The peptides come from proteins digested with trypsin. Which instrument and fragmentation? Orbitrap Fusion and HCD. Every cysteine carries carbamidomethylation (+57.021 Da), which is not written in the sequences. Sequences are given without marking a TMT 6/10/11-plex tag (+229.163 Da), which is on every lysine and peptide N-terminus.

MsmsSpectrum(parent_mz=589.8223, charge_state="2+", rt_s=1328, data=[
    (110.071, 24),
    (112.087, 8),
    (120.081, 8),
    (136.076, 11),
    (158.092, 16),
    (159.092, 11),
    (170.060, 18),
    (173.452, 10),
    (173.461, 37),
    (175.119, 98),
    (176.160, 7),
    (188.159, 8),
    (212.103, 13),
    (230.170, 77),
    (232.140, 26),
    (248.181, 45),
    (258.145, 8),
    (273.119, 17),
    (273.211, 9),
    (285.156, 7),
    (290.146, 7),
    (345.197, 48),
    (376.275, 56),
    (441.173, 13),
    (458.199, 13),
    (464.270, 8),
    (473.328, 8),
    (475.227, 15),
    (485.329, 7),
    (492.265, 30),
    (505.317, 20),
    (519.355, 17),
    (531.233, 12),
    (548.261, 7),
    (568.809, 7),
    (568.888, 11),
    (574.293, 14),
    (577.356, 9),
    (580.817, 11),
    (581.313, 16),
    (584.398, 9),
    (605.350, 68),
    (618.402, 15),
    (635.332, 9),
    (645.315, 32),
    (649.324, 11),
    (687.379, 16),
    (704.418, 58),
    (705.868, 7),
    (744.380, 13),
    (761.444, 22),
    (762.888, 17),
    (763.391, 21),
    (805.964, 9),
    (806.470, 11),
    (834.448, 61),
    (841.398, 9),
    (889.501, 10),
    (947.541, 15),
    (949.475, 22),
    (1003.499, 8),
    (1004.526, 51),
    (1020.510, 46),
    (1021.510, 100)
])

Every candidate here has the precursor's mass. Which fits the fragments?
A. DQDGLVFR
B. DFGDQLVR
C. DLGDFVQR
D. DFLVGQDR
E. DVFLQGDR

The answer is D, DFLVGQDR. A count of matched b and y ions gives 5 for A, 6 for B, 4 for C, 13 for D and 8 for E.

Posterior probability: 99%
Assigned peaks: 175.119 [y1] | 290.146 [y2] | 475.227 [y4] | 574.293 [y5] | 687.379 [y6] | 834.448 [y7] | 345.197 [b1] | 492.265 [b2] | 605.350 [b3] | 704.418 [b4] | 761.444 [b5] | 889.501 [b6] | 1004.526 [b7] | 158.092 [y1-NH3] | 273.119 [y2-NH3] | 458.199 [y4-NH3] | 464.270 [a2] | 577.356 [a3] | 580.817 [p-H2O 2+] | 581.313 [p-NH3 2+] | 285.156 [int(VGQ)] | 112.087 [imm. R-NH3] | 120.081 [imm. F] | 230.170 [tag ion]